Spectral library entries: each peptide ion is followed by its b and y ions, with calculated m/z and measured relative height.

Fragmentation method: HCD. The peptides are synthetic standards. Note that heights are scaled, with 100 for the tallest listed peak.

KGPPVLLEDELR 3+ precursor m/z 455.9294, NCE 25
175.119|7 "y1"
190.618|1 "b4(2+)"
240.152|1 "b5(2+)"
266.640|1 "y4(2+)"
283.176|1 "b3"
288.203|12 "y2"
296.694|5 "b6(2+)"
331.161|1 "y5(2+)"
353.237|2 "b7(2+)"
380.229|8 "b4"
387.703|11 "y6(2+)"
417.246|11 "y3"
444.245|3 "y7(2+)"
479.298|68 "b5"
532.273|51 "y4"
592.382|100 "b6"
661.315|91 "y5"
705.466|20 "b7"
774.399|44 "y6"
834.508|2 "b8"
887.483|9 "y7"

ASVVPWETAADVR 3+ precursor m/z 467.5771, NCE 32
159.076|20 "b2"
175.119|8 "y1"
195.111|3 "y3(2+)"
258.145|9 "b3"
274.187|100 "y2"
357.213|3 "b4"
389.214|4 "y3"
460.251|6 "y4"
522.759|4 "y9(2+)"
531.289|4 "y5"
632.336|4 "y6"
761.379|4 "y7"
947.458|3 "y8"
1044.511|3 "y9"

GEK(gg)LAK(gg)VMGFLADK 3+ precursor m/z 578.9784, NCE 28
147.113|12 "y1"
187.071|12 "b2"
262.140|8 "y2"
333.177|10 "y3"
391.199|8 "y7(2+)"
428.238|17 "b6(2+)"
429.209|21 "b3"
446.261|10 "y4"
477.772|18 "b7(2+)"
542.293|19 "b4"
543.292|13 "b8(2+)"
561.802|20 "y9(2+)"
593.329|10 "y5"
597.321|16 "y10(2+)"
613.330|19 "b5"
650.351|95 "y6"
653.863|13 "y11(2+)"
774.932|16 "y12(2+)"
781.391|100 "y7"
855.468|20 "b6"
880.460|45 "y8"
954.537|12 "b7"